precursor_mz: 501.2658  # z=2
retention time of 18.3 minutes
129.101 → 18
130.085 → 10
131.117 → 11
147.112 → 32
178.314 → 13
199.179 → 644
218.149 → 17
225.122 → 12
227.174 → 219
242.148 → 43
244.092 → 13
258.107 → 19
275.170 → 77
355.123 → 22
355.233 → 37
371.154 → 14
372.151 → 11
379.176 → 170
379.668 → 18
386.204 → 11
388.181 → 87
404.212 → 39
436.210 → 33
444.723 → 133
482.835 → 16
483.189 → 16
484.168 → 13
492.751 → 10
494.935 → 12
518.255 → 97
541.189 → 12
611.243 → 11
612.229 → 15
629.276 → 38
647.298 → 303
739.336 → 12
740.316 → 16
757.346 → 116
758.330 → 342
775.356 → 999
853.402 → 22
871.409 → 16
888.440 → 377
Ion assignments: 147.112 (y1), 218.149 (y2), 275.170 (y3), 404.212 (y4), 518.255 (y5), 647.298 (y6), 775.356 (y7), 388.181 (y7^2+), 888.440 (y8), 444.723 (y8^2+), 227.174 (b2), 355.233 (b3), 129.101 (y1-H2O), 130.085 (y1-NH3), 386.204 (y4-H2O), 757.346 (y7-H2O), 758.330 (y7-NH3), 379.176 (y7-H2O^2+), 379.668 (y7-NH3^2+), 871.409 (y8-NH3), 436.210 (y8-NH3^2+), 199.179 (a2), 492.751 (p-NH3^2+), 242.148 (LQ internal), 244.092 (EN internal), 258.107 (QE internal), 372.151 (QEN internal)
Peptide matches: {"ILQENEGAK": "high"}
PTMs: none
Formula: C42H72N12O16
Precursor mass error: -1.9 ppm
Share of listed intensity explained: 94%
Backbone bonds with an ion: 8 of 8
Protein: NAD(+) diphosphatase (FGENESH: predicted gene_2.462, A0A0K3C9V2)
Position in protein: 173-181
Neutral mass: 1000.517 Da

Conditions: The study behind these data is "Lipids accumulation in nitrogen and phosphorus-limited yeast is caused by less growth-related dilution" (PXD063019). Organisms in this study: Yarrowia lipolytica and Rhodotorula toruloides. Sample conditions: strain: IFO0880; material: cells; method: label-free data-dependent acquisition, Orbitrap Fusion Lumos. Protease used: trypsin. For these spectra the fragmentation method was HCD.